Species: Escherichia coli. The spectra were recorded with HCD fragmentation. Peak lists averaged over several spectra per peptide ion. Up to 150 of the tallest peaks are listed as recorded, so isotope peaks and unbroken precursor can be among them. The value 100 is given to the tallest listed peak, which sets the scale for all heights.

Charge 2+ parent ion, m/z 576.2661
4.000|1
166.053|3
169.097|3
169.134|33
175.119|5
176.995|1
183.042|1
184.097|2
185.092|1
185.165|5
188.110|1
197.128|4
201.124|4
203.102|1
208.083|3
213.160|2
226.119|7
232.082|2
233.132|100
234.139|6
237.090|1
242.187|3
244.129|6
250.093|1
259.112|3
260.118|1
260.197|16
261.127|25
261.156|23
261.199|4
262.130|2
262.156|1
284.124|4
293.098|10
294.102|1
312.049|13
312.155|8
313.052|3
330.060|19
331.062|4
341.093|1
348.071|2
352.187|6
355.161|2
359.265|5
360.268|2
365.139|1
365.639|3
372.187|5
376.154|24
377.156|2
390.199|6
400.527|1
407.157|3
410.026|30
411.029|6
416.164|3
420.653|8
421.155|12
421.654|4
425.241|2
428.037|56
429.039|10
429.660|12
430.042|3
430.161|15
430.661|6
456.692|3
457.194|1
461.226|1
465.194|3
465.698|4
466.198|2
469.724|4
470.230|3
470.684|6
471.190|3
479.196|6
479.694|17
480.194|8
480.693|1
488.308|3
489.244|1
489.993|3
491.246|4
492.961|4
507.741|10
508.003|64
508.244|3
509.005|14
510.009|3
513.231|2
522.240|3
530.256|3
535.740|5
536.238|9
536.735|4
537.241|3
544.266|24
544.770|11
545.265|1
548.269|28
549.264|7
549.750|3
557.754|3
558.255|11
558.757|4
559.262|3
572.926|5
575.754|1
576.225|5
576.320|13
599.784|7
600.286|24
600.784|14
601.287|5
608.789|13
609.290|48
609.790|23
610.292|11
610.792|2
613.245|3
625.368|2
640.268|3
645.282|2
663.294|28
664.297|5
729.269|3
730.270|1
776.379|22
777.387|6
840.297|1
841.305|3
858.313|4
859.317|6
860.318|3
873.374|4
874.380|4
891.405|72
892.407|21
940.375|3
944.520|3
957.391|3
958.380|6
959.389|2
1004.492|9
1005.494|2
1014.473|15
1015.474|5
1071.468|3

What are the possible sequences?
M[+15.9949]IDLDGTENK
ID confidence: very strong

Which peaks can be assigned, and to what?
197.128 = b2-CH4SO, 233.132 = a2, 234.139 = a2 M+1, 244.129 = y2-NH3, 261.127 = b2, 261.156 = y2, 262.130 = b2 M+1, 262.156 = y2 M+1, 312.155 = b3-CH4SO, 372.187 = y3-H2O, 376.154 = b3, 377.156 = b3 M+1, 390.199 = y3, 425.241 = b4-CH4SO, 491.246 = y4, 530.256 = y5-H2O, 544.266 = parent-CH4SO 2+, 544.770 = parent-CH4SO 2+ M+1, 545.265 = parent-CH4SO 2+ M+2, 548.269 = y5, 549.264 = y5 M+1, 645.282 = y6-H2O, 663.294 = y6, 664.297 = y6 M+1, 776.379 = y7, 777.387 = y7 M+1, 873.374 = b8-H2O, 874.380 = y8-NH3, 1004.492 = y9, 1005.494 = y9 M+1

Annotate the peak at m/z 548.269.
That's y5 at m/z 548.269, in other words the last 5 residues (GTENK), charge 1+.

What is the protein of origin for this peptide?
Enolase (eno, P0A6P9), residues 94 to 103.